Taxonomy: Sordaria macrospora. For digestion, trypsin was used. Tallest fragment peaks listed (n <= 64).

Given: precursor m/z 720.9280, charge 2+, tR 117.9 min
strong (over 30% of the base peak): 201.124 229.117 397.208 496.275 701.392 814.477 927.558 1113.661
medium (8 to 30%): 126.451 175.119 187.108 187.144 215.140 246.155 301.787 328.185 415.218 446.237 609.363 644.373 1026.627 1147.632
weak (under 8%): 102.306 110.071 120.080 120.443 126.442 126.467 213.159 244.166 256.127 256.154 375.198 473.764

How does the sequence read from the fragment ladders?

For the precursor at m/z 720.9280 in charge state 2+, the neutral mass is 1439.841 Da.

Take water plus a proton (19.018) as the start and read the y series from the C-terminus:
y1 175.119: +156.101 = R
y2 246.155: +71.036 = A
y3 375.198: +129.043 = E
y? 644.373: +269.175 = a gap that may be L/I + R (this step gives no order)
y? 701.392: +57.019 = G
y? 814.477: +113.085 = L/I
y? 927.558: +113.081 = L/I
y? 1026.627: +99.069 = V
y? 1113.661: +87.034 = S
From: last y ion; to: whole peptide (MH+); difference: 327.19 = residues not identified by this step

The b ions, taken from the N-terminus, build up from a proton (1.007):
b2 229.117: +228.110 = a gap that may be D + L/I, or E + V, or M + P (this step gives no order)
b3 328.185: +99.068 = V
b4 415.218: +87.033 = S

Combined: (228.110 Da)VSVLLG(269.175 Da)EAR. These steps give only the mass of each gap. Read L as L or I.

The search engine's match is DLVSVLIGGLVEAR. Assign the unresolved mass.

DL accounts for the 228.110 gap (calc. 228.111).
GLV accounts for the 269.175 gap (calc. 269.174).
Total: 1439.835 Da calculated, 1439.841 Da from the precursor.

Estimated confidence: high
Fragment matches:
y1	175.119
internal VS	187.108
a2	201.124
internal LV	213.159
b2	229.117
y2	246.155
b3	328.185
y3	375.198
b4-H2O	397.208
b4	415.218
b5-H2O	496.275
b6-H2O	609.363
y6	644.373
y7	701.392
y8	814.477
y9	927.558
y10	1026.627
y11	1113.661